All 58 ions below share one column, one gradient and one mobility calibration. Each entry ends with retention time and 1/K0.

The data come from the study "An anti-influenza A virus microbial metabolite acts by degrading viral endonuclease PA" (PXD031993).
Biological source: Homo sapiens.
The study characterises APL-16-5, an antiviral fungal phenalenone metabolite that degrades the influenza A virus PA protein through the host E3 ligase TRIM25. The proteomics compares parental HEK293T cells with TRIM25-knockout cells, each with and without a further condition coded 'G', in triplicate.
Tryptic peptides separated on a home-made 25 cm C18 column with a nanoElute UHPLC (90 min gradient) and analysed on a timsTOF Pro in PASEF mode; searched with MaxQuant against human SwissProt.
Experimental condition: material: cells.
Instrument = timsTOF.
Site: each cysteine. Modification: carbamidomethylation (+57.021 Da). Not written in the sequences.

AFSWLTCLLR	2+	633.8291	84.4	0.942
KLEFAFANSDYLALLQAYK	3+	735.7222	82.5	0.905
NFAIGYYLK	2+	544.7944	58.6	0.883
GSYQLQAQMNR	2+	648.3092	22.3	0.947
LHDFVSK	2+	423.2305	12.0	0.780
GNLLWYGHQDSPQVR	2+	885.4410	39.8	1.142
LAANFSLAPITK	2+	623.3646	56.5	0.938
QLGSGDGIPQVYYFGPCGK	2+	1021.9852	63.4	1.202
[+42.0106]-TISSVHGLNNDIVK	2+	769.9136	50.8	1.075
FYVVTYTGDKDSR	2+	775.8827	31.7	1.082
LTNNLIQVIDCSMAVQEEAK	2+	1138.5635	80.2	1.260
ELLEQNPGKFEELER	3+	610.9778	42.0	0.859
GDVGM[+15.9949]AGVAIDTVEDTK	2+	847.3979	38.4	1.086
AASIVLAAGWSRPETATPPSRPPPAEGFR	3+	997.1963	51.8	1.161
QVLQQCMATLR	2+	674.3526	35.3	0.980
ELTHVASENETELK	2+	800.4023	18.6	1.073
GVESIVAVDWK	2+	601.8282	57.1	0.920
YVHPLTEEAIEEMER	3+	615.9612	48.4	0.857
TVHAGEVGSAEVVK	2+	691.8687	14.6	0.978
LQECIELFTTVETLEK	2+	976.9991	79.3	1.179
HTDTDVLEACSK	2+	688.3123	14.8	0.975
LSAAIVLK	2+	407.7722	39.0	0.773
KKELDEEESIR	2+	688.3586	8.3	0.998
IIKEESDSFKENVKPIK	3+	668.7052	19.9	0.932
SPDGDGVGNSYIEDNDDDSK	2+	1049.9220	24.1	1.155
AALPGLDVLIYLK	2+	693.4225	87.2	1.017
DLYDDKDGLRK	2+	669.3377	14.4	0.958
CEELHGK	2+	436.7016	5.8	0.765
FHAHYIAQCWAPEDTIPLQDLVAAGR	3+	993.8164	71.6	1.047
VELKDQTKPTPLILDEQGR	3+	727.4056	35.9	0.919
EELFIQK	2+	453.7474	44.3	0.807
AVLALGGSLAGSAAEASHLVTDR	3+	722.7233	68.2	1.017
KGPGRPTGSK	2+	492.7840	0.4	0.822
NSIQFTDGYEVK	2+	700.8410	38.9	1.001
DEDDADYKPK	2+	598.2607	7.5	0.919
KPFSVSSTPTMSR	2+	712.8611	22.8	0.993
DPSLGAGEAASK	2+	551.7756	25.5	0.907
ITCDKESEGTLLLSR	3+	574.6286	31.8	0.825
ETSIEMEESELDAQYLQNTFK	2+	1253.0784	73.3	1.314
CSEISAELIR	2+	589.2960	38.2	0.915
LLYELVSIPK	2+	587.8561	66.7	0.925
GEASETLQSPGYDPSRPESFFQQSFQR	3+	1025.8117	59.8	1.012
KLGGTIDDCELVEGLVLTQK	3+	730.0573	66.7	1.011
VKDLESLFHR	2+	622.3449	37.8	0.947
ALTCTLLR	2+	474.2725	35.2	0.826
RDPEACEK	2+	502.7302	3.1	0.820
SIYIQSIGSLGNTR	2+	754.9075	52.9	1.034
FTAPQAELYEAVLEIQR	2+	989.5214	82.4	1.172
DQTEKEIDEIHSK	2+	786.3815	13.2	1.042
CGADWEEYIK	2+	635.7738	51.1	0.942
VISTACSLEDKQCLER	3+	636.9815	25.6	0.861
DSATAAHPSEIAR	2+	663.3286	9.5	0.967
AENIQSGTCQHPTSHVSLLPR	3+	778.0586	26.2	0.974
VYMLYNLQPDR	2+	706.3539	55.0	0.985
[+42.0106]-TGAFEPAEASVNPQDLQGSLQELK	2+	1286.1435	74.1	1.346
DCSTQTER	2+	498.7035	4.1	0.820
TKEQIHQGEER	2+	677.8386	6.2	0.966
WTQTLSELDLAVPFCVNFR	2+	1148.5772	87.0	1.272